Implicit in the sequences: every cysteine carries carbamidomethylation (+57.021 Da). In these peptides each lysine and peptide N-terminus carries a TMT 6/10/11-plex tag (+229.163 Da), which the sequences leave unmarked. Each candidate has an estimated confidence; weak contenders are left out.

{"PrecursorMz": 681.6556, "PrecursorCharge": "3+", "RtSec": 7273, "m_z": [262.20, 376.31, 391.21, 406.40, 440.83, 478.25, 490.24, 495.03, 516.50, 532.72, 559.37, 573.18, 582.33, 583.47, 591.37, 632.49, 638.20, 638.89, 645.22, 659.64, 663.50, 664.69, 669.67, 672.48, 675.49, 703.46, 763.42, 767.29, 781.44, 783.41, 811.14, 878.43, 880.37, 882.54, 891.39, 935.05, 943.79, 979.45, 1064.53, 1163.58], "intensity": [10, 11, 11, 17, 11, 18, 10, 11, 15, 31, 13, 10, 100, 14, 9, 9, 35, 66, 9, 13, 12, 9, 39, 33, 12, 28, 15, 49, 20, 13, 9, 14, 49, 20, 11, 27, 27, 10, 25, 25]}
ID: TLM(ox)TADGEVLECSESR
Match confidence: secure
Mods: oxidation on M3 | Chemical formula: C79[13C]4H140N21[15N]O33S2 | Monoisotopic mass: 2041.9499 Da | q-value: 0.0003 | Species: Rattus norvegicus | Specificity: one end was not made by the enzyme | Order not fixed by the main ion series: T1-M3, T4-A5, G7-E8
Matched peaks:
  262.20 y2
  391.21 y3
  478.25 y4
  638.20 y5
  767.29 y6
  880.37 y7
  440.83 y7 2+
  979.45 y8
  490.24 y8 2+
  591.37 b3
  763.42 b5
  878.43 b6
  1064.53 b8
  532.72 b8 2+
  1163.58 b9
  582.33 b9 2+
  638.89 b10 2+
  703.46 b11 2+
  783.41 b12 2+
  891.39 b14 2+
  935.05 b15 2+
  882.54 b14-H2O 2+

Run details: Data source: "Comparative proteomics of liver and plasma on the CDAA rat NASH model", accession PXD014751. The sample derives from Rattus norvegicus. Proteolysis was carried out with trypsin. Instrument: Orbitrap Fusion Lumos (fragmentation by CID). Expect fragment mass errors of up to 0.5 m/z.